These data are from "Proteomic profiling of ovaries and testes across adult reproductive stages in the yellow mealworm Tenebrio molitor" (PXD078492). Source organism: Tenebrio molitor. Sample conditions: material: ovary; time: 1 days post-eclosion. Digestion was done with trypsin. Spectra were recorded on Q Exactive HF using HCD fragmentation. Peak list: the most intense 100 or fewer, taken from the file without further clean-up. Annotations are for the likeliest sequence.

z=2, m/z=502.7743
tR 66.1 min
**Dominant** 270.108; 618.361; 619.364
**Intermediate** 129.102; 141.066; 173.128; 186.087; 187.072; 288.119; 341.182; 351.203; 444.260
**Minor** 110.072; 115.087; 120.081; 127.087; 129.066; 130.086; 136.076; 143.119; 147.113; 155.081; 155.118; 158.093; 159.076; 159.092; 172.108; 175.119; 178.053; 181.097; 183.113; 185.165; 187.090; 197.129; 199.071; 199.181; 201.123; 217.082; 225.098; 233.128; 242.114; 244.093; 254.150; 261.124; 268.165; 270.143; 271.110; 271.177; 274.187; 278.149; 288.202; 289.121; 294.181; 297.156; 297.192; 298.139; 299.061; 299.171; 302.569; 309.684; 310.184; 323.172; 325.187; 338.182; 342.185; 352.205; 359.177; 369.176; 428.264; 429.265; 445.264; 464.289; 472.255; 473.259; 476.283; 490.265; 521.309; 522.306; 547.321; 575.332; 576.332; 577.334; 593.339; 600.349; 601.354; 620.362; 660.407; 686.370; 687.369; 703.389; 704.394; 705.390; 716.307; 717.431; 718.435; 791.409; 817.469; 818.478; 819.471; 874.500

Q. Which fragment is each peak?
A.
ion	m/z
y6	618.361
b3-H2O	270.108
y6 iso1	619.364
b3	288.119
b2	187.072
internal-TV-CO	173.128
y1-H2O	129.102
y3	351.203
internal-PGLGF	472.255
a2	159.076
imm. F	120.081
y5	521.309
y6^2+	309.684
y8	818.478
y1	147.113
b4-H2O	369.176
internal-PGLG	325.187
y7	717.431
internal-PG	155.081
internal-TV	201.123
y2	294.181
y6 iso2	620.362
y4	464.289
internal-PGL	268.165
internal-DT-H2O	199.071
b3-H2O iso1	271.110
y1-NH3	130.086
internal-DT	217.082
internal-TV-H2O	183.113
b3 iso1	289.121
internal-PGLGF iso1	473.259
y7 iso1	718.435
y6^2+ iso1	310.184
internal-VP	197.129
internal-VPG	254.150
internal-PG-CO	127.087
y3 iso1	352.205

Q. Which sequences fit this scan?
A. ADTVPGLGFK
Certainty: 99%
Looks chimeric with: SHILAAQQIASTIR/3 at m/z 503.62, with y1 175.119, b2 225.098, y2 288.202, b3 338.182, y4 476.283, b5 522.306, y5 547.321, b6 593.339, y6 660.407